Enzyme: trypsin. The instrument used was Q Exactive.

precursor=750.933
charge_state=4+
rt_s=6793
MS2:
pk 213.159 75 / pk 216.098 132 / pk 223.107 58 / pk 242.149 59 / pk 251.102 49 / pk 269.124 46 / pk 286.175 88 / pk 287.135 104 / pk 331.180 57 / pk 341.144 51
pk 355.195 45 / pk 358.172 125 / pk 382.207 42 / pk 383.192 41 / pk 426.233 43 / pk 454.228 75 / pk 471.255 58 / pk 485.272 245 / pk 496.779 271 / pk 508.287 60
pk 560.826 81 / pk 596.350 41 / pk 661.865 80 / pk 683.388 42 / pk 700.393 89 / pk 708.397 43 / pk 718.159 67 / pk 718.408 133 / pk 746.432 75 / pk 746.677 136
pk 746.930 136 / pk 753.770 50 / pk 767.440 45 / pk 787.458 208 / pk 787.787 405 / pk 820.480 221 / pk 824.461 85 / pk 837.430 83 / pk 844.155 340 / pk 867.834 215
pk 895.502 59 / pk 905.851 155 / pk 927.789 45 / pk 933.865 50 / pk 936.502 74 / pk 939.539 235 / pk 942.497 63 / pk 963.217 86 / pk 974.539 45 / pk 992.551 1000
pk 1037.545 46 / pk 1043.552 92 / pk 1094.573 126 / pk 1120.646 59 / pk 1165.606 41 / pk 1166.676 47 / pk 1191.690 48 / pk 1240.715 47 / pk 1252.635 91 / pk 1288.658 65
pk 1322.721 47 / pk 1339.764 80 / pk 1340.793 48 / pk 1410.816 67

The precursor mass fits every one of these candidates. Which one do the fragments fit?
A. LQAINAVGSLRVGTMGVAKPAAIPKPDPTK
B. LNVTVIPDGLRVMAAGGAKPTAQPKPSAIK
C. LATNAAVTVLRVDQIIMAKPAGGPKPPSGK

Answer: C
The counts of b and y ions that match are 4 for A, 2 for B and 23 for C.

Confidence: near certain, 99%
Matched peaks: internal VL (213.16) | internal TN (216.10) | internal QI (242.15) | internal ATN-H2O (269.12) | b3 (286.18) | internal ATN (287.14) | internal MAK (331.18) | internal ATNA (358.17) | b4-H2O (382.21) | b4-NH3 (383.19) | b5-NH3 (454.23) | b5 (471.26) | y5 (485.27) | y11²⁺ (496.78) | internal PAGGPK (508.29) | y12²⁺ (560.83) | y13²⁺ (596.35) | y14²⁺ (661.87) | y15²⁺ (718.41) | prec-H2O⁴⁺ (746.43) | prec-NH3⁴⁺ (746.68) | prec-NH3⁴⁺ iso1 (746.93) | y22³⁺ (753.77) | y8 (767.44) | y23³⁺ (787.46) | y23³⁺ iso1 (787.79) | y24³⁺ (820.48) | y9 (824.46) | y25³⁺ (844.16) | y26³⁺ (867.83) | y10 (895.50) | y27³⁺ (905.85) | y28³⁺ (939.54) | y29³⁺ (963.22) | y11-H2O (974.54) | y11 (992.55) | y12 (1120.65) | y13 (1191.69) | y14 (1322.72)